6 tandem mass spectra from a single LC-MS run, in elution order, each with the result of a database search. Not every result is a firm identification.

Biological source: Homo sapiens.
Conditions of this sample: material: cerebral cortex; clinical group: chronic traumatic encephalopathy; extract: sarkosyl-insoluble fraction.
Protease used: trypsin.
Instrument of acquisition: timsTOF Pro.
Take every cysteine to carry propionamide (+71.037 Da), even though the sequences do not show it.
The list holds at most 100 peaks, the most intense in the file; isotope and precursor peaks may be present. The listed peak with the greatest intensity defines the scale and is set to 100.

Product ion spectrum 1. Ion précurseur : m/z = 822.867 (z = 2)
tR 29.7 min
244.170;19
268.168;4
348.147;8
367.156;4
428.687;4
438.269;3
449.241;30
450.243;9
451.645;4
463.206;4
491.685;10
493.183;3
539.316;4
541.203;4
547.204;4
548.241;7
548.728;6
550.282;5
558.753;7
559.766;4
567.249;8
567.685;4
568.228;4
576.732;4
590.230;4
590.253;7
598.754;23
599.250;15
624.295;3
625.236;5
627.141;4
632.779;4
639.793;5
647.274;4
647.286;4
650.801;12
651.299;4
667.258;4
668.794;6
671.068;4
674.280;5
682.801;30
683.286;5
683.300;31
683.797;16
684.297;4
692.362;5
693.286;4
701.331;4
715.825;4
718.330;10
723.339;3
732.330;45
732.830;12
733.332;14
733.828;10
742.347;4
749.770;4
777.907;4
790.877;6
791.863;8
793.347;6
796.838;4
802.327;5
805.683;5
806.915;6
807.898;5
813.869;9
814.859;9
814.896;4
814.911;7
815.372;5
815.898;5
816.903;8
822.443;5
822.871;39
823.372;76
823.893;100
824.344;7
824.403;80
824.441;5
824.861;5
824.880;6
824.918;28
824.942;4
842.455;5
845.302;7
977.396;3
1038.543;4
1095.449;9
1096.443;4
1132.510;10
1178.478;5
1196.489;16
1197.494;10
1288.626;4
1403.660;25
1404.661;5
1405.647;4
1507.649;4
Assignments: y4 at 449.241 | y5 at 550.282 | y13 at 1507.649 | b7 at 845.302 | b8^2 at 491.685 | b9 at 1095.449 | b10 at 1196.489 | b10^2 at 598.754 | b11^2 at 647.274 | b12^2 at 682.801 | b13^2 at 732.330 | b3-18 at 348.147 | b10-18 at 1178.478 | b10-17^2 at 590.230 | b12-17^2 at 674.280 | b13-18^2 at 723.339 | parent-18^2 at 813.869 | parent^2 at 822.871 | internal-PAV at 268.168 | y4 13C at 450.243 | b12^2 13C at 683.300 | b12^2 13C2 at 683.797 | b12^2 13C3 at 684.297 | b13^2 13C at 732.830 | b13^2 13C2 at 733.332 | b13^2 13C3 at 733.828 | parent^2 13C at 823.372 | b10 13C at 1197.494
Peptide candidates:
- HNNCM[+15.9949]ASHLTPAVY (99%)
Matched intensity: 42%
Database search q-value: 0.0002
Observed mass: 1643.719 Da
Order taken from the database: N2-S7

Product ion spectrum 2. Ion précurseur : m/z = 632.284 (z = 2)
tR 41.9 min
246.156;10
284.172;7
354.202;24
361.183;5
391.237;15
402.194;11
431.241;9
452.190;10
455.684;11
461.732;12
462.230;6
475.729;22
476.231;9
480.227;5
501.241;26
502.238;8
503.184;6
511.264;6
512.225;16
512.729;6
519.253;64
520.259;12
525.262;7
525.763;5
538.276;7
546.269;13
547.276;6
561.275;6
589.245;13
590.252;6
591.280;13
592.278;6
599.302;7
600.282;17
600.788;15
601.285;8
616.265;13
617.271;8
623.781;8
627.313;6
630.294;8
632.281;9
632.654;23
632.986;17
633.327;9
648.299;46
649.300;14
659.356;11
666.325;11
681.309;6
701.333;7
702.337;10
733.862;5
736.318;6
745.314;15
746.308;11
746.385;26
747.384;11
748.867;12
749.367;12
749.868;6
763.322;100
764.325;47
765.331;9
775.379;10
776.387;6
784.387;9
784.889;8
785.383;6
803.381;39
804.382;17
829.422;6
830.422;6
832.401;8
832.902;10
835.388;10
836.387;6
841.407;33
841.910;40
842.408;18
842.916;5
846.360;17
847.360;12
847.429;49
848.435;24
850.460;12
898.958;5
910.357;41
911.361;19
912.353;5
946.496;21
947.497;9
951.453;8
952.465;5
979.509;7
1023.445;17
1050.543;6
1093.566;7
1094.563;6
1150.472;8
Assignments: y2 at 246.156 | y3 at 361.183 | y5 at 519.253 | y6 at 648.299 | y7 at 763.322 | b4 at 501.241 | b5 at 616.265 | b6 at 745.314 | y6-18 at 630.294 | y7-17 at 746.308 | parent^2 at 632.281 | y5 13C at 520.259 | b5 13C at 617.271 | y6 13C at 649.300 | y7 13C at 764.325 | y7 13C2 at 765.331
Peptide candidates:
- [+27.9949]-LDLMDEGTDAR (40%)
Observed mass: 1262.553 Da

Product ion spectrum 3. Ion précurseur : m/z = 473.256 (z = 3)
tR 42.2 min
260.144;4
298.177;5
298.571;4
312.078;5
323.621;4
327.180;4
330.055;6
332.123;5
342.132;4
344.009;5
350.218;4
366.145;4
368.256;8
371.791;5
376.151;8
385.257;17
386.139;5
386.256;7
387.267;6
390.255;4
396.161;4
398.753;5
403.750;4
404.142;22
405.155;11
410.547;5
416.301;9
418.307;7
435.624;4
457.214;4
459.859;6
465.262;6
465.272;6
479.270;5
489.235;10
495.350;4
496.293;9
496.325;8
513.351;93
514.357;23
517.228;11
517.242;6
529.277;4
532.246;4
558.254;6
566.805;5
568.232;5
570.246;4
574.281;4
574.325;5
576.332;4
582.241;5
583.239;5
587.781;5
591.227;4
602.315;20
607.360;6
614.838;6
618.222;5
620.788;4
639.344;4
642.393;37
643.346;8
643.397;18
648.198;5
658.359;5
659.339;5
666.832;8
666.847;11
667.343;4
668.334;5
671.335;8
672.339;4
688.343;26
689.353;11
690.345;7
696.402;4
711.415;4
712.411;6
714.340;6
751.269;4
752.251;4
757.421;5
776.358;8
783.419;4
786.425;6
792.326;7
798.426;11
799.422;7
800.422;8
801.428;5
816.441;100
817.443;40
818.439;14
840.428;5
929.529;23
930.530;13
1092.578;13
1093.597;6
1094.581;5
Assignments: y3 at 416.301 | y4 at 513.351 | y5 at 642.393 | y6 at 816.441 | y7 at 929.529 | y7^2 at 465.262 | y8 at 1092.578 | b4 at 489.235 | b5 at 602.315 | b6 at 776.358 | y4-17 at 496.325 | y6-18 at 798.426 | a3 at 298.177 | a5 at 574.325 | internal-T[-18.0106]EY at 376.151 | y4 13C at 514.357 | y5 13C at 643.397 | y6-18 13C at 799.422 | y6 13C at 817.443 | y6 13C2 at 818.439 | y7 13C at 930.530
Peptide candidates:
- IT[-18.0106]EYLCEPLRK (60%)
- ITE[-18.0106]YLCEPLRK (30%)
The peaks do not settle the modification site.
Observed mass: 1416.746 Da

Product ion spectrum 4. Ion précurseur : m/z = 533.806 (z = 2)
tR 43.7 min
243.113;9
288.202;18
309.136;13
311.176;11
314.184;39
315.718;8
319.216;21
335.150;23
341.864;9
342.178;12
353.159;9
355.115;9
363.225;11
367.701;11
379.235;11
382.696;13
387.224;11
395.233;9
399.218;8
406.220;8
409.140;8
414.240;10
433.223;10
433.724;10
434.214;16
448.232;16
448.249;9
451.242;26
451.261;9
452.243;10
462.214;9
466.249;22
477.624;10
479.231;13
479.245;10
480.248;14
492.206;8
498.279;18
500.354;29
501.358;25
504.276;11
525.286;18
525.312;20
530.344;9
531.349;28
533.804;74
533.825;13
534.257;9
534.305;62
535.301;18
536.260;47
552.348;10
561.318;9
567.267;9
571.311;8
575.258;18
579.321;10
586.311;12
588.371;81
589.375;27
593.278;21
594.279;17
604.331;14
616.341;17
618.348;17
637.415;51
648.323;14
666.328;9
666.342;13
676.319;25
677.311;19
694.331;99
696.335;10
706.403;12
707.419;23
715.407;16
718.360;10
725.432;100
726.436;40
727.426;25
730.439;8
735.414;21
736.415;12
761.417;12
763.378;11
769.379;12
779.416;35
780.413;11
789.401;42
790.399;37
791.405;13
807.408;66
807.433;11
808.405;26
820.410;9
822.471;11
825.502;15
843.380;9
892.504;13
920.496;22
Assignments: y5 at 531.349 | y6 at 588.371 | y7 at 725.432 | y7^2 at 363.225 | y10^2 at 498.279 | b3 at 243.113 | b4 at 342.178 | b5 at 479.231 | b6 at 536.260 | b7 at 593.278 | b8 at 694.331 | b9 at 807.408 | b10 at 920.496 | y7-18 at 707.419 | b5-17 at 462.214 | b7-18 at 575.258 | b8-18 at 676.319 | b8-17 at 677.311 | b9-18 at 789.401 | a4 at 314.184 | a5 at 451.242 | a8 at 666.328 | a9 at 779.416 | a10 at 892.504 | parent-17^2 at 525.286 | parent^2 at 533.804 | internal-HGGT at 353.159 | a5 13C at 452.243 | parent^2 13C at 534.305 | y6 13C at 589.375 | b7 13C at 594.279 | y7 13C at 726.436 | b9-18 13C at 790.399 | b9-18 13C2 at 791.405 | b9 13C at 808.405
Peptide candidates:
- AGNVHGGTILK (99%)
Matched intensity: 56%
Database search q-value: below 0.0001
Observed mass: 1065.597 Da
Order taken from the database: G2-N3

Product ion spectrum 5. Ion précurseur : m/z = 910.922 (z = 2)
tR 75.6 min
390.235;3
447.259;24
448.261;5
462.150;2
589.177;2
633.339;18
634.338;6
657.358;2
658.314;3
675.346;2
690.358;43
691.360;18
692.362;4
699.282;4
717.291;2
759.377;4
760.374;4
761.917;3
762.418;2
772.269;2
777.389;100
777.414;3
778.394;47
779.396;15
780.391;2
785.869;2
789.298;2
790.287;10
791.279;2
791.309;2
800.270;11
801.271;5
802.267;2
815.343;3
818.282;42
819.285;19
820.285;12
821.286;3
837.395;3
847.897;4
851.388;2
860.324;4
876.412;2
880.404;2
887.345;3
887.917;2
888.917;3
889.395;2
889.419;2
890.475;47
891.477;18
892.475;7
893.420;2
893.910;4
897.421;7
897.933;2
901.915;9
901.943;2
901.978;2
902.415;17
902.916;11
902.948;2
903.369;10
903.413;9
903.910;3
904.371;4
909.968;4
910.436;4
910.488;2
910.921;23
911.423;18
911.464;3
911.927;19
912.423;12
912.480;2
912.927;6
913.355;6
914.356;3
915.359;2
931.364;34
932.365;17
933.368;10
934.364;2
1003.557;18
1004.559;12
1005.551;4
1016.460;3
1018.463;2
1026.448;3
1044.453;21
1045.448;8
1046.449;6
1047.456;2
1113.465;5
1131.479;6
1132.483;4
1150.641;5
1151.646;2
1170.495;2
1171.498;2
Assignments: no assignments
Peptide candidates: unidentified
Observed mass: 1819.829 Da

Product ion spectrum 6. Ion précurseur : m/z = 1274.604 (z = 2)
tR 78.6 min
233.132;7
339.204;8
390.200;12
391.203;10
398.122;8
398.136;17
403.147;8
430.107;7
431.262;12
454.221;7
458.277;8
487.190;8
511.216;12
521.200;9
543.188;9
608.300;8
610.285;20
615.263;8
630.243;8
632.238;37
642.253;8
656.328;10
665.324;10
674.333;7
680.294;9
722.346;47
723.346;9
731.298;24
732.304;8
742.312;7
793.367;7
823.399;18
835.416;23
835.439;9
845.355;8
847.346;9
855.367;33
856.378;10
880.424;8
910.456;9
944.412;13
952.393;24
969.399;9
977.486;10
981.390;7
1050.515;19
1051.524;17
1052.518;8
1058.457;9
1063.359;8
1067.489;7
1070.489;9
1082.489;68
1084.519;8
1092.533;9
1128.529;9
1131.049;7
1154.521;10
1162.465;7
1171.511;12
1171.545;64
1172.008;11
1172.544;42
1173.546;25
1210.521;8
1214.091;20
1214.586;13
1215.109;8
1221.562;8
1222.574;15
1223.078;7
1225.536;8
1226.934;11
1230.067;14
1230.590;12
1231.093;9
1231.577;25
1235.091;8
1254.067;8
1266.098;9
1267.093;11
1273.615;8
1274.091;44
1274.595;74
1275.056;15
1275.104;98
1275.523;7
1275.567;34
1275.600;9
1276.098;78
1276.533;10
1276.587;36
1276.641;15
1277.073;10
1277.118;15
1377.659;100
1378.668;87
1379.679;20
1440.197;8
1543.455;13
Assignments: y4 at 390.200 | y6 at 608.300 | y7 at 665.324 | y8 at 722.346 | y9 at 835.439 | y12 at 1092.533 | y15 at 1377.659 | y23^2 at 1131.049 | b6 at 632.238 | b7 at 731.298 | b8 at 845.355 | b9 at 944.412 | b10 at 1058.457 | b11 at 1171.545 | b11-17 at 1154.521 | parent-17^2 at 1266.098 | parent^2 at 1274.595 | y8 13C at 723.346 | b7 13C at 732.304 | b11 13C at 1172.544 | b11 13C2 at 1173.546 | parent^2 13C at 1275.104 | parent^2 13C2 at 1275.600 | y15 13C at 1378.668 | y15 13C2 at 1379.679
Peptide candidates:
- [+27.9949]-GSDCGIVNVNIPTSGAEIGGAFGGEK (80%)
- GS[+27.9949]DCGIVNVNIPTSGAEIGGAFGGEK (5%)
The peaks do not settle the modification site.
Observed mass: 2547.193 Da